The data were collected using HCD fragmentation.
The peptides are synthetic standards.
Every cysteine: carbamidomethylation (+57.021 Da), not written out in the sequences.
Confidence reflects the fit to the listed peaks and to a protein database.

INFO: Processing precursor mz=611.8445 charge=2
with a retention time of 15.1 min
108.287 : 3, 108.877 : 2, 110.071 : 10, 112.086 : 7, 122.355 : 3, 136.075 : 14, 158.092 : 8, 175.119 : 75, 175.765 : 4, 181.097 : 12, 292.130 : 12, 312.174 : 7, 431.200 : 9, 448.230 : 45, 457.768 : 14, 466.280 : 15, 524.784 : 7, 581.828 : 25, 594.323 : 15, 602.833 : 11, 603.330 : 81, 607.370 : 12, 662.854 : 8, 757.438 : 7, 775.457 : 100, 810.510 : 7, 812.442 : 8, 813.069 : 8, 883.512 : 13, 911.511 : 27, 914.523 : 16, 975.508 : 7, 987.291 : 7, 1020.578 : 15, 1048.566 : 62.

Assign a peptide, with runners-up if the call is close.
YQRPAPVVHR
Assignment confidence: 99%
Other contenders: none close

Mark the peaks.
175.119 is y1 +R, 312.174 is y2 +H, 607.370 is y5 +PVV, 775.457 is y7 +PA, 466.280 is y8²⁺ +R, 292.130 is b2 +YQ, 448.230 is b3 +R, 812.442 is b7, 911.511 is b8 +V, 1048.566 is b9 +H, 524.784 is b9²⁺, 158.092 is y1-NH3, 914.523 is y8-NH3, 457.768 is y8-NH3²⁺, 431.200 is b3-NH3, 883.512 is a8, 1020.578 is a9, 602.833 is parent-H2O²⁺, 603.330 is parent-NH3²⁺, 110.071 is H immonium, 112.086 is R-NH3 immonium, 136.075 is Y immonium

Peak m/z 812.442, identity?
The ion observed at m/z 812.442 is b7. It represents the first 7 residues (YQRPAPV), charge 1+.

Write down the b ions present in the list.
b2, b3, b7, b8 and b9.

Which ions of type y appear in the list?
y1, y2, y5, y7 and y8.